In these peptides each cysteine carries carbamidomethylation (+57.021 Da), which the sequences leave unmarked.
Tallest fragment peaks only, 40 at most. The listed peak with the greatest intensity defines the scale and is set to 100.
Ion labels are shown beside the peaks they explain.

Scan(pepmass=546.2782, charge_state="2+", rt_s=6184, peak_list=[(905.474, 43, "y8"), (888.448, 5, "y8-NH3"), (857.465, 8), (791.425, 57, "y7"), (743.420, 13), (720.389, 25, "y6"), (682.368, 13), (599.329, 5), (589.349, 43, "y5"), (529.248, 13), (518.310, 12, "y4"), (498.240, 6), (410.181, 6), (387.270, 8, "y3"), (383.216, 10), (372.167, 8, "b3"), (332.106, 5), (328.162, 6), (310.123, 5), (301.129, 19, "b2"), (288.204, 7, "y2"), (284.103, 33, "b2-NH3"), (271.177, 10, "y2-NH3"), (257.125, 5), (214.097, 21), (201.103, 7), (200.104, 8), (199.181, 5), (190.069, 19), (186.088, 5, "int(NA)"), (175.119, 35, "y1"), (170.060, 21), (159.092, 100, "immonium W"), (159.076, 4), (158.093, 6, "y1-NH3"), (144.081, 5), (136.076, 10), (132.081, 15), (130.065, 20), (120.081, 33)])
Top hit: WNAMAMVLR
Confidence: 99%
Modified residues: none; Cleavages seen: 8 of 8; Residues the ladder does not order: none

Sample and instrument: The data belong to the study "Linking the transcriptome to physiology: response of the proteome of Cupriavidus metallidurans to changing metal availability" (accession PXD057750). The material is from Cupriavidus metallidurans CH34. Sample details: medium: Tris-buffered mineral salt medium with sodium gluconate. Peptides were generated by digestion with trypsin. MS2 spectra: HCD, acquired on Orbitrap Exploris 480.